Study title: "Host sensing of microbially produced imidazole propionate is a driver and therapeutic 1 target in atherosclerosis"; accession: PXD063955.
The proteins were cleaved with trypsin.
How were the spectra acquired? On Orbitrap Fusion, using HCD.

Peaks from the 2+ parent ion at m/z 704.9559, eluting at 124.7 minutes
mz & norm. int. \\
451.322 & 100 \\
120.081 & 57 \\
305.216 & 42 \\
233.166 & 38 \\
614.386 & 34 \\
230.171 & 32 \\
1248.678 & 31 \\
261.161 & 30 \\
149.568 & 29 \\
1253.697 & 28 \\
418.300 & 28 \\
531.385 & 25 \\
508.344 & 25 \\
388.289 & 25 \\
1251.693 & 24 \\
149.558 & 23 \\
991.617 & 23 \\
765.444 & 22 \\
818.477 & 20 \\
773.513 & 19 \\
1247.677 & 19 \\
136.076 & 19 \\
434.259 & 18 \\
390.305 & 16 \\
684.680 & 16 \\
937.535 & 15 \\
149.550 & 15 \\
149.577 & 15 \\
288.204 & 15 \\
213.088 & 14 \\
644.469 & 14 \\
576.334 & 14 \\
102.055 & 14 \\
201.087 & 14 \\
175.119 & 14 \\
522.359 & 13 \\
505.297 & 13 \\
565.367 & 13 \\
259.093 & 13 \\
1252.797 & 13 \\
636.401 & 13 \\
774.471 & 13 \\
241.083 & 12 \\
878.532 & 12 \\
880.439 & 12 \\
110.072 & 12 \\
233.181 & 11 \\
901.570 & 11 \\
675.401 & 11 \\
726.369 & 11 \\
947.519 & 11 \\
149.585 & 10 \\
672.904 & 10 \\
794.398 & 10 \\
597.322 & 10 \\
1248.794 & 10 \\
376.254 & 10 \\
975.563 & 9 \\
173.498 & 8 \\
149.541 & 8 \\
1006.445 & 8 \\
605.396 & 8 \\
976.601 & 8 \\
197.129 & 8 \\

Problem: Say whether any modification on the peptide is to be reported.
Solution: Yes. Modification entry: a TMTpro tag on the N-terminus and a TMTpro tag on K7.

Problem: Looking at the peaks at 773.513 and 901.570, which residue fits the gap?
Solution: The step is 128.057; glutamine (Q) has residue mass 128.059 and matches it.

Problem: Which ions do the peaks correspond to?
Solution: y1 +K(tmtpro) (451.32), y2 +G (508.34), y3 +Q (636.40), y4 +E (765.44), y5 +L (878.53), y6 +L (991.62), b1 +(tmtpro)-I (418.30), b2 +L (531.39), b3 +L (644.47), b4 +E (773.51), b5 +Q (901.57), a1 (390.31), imm E (102.06), tag ion (305.22)

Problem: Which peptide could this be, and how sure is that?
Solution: (tmtpro)-ILLEQGK(tmtpro)
Conf.: high
Likely co-fragmented peptide: (tmtpro)-ELQVYISPR, 2+, precursor 704.91. Ions: y1 (175.12), b3 (675.40), b4 (774.47), b5 (937.54), y8 (975.56)